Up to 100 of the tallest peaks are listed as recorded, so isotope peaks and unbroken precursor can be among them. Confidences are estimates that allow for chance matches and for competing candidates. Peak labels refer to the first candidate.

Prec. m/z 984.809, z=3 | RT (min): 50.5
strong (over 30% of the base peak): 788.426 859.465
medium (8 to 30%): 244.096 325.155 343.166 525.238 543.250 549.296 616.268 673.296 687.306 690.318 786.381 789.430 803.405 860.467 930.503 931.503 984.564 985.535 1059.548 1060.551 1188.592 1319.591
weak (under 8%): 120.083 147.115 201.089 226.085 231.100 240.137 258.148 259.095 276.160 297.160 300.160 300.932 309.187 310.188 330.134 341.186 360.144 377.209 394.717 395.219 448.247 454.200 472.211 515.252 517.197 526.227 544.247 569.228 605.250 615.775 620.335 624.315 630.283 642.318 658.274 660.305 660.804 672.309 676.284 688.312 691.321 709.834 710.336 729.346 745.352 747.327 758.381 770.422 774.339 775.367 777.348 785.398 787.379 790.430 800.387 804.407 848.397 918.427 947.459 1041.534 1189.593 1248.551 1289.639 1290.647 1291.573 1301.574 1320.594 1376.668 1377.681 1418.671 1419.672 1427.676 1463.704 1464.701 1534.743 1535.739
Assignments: 147.115 -> y1 +K, 276.160 -> y2 +E, 377.209 -> y3 +T, 448.247 -> y4 +A, 549.296 -> y5 +T, 620.335 -> y6 +A, 788.426 -> y8 +PA, 394.717 -> y8^2, 859.465 -> y9 +A, 930.503 -> y10 +A, 1059.548 -> y11 +E, 1188.592 -> y12 +E, 1289.639 -> y13 +T, 1376.668 -> y14 +S, 1463.704 -> y15 +S, 1534.743 -> y16 +A, 244.096 -> b2 +EN, 343.166 -> b3 +V, 472.211 -> b4 +E, 543.250 -> b5 +A, 690.318 -> b6 +F, 803.405 -> b7 +L, 918.427 -> b8 +N(+0.98), 1248.551 -> b12, 1319.591 -> b13 +A, 1418.671 -> b14 +V, 258.148 -> y2-H2O, 770.422 -> y8-H2O, 1041.534 -> y11-H2O, 226.085 -> b2-H2O, 325.155 -> b3-H2O, 454.200 -> b4-H2O, 525.238 -> b5-H2O, 526.227 -> b5-NH3, 672.309 -> b6-H2O, 673.296 -> b6-NH3, 785.398 -> b7-H2O, 786.381 -> b7-NH3, 1301.574 -> b13-H2O, 515.252 -> a5, 201.089 -> int(EA), 231.100 -> int(TE), 240.137 -> int(AAP), 259.095 -> int(EE), 300.160 -> int(VEA), 330.134 -> int(EEA), 341.186 -> int(PAAT), 360.144 -> int(TEE), 120.083 -> Imm-F, 395.219 -> y8^2+i, 691.321 -> b6+i, 787.379 -> b7-NH3+i, 789.430 -> y8+i, 790.430 -> y8+2i, 804.407 -> b7+i, 860.467 -> y9+i, 931.503 -> y10+i, 1060.551 -> y11+i, 1189.593 -> y12+i, 1290.647 -> y13+i, 1320.594 -> b13+i, 1377.681 -> y14+i, 1419.672 -> b14+i, 1464.701 -> y15+i, 1535.739 -> y16+i
Proposed peptide: ENVEAFLN(+0.98)GDSAAVASSTEEAAPAATATEK (confidence 95%)
Modified residues: deamidation on N8
Monoisotopic mass: 2951.3520 Da
Intensity explained: 77%
Observed mass: 2951.405 Da
Residues the ladder does not order: E1-N2, G9-A12, P23-A24

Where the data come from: Conditions of this sample: material: bacterial cells; medium: meat simulation medium; time: exponential growth phase. Proteolysis was carried out with trypsin. For these measurements the instrument was Q Exactive HF-X and fragmentation was done by HCD.